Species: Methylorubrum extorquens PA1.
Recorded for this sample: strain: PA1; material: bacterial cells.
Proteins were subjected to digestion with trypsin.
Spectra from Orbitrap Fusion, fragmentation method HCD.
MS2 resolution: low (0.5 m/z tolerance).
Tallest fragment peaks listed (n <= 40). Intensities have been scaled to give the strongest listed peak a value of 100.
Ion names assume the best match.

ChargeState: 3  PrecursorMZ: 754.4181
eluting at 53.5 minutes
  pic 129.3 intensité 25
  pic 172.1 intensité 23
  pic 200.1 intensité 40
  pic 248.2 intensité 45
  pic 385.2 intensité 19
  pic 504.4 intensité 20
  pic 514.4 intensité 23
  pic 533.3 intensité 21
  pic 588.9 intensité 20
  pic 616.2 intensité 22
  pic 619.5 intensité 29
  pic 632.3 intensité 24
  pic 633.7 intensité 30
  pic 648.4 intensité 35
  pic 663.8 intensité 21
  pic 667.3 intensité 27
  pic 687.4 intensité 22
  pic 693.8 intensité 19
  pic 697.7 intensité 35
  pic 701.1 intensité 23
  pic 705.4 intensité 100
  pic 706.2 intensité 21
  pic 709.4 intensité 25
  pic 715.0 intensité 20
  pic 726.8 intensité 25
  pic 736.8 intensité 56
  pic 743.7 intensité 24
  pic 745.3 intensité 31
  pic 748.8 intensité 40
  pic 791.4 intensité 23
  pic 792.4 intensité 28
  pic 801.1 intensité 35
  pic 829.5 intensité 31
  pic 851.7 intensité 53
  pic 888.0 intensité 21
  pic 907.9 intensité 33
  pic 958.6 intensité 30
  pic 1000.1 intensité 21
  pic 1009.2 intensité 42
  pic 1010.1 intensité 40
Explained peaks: 632.3 is y11^2 | 701.1 is y12^2 | 801.1 is y14^2 | 851.7 is y15^2 | 907.9 is y16^2 | 958.6 is y17^2 | 1009.2 is y18^2 | 705.4 is y19^3 | 663.8 is b12^2 | 1000.1 is y18-H2O^2 | 748.8 is precursor-H2O^3
Candidate: FPTTLTAEHLNTVTRPLPPR (confidence 90%)
Chemical formula: C102H165N29O29 | Monoisotopic mass: 2260.2328 Da | Share of listed intensity explained: 35% | Bond coverage: 9 of 19 | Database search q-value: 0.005 | Species: Methylorubrum extorquens | Measured neutral mass: 2260.232 Da | Order taken from the database: A7-E8, L10-T12, V13-R20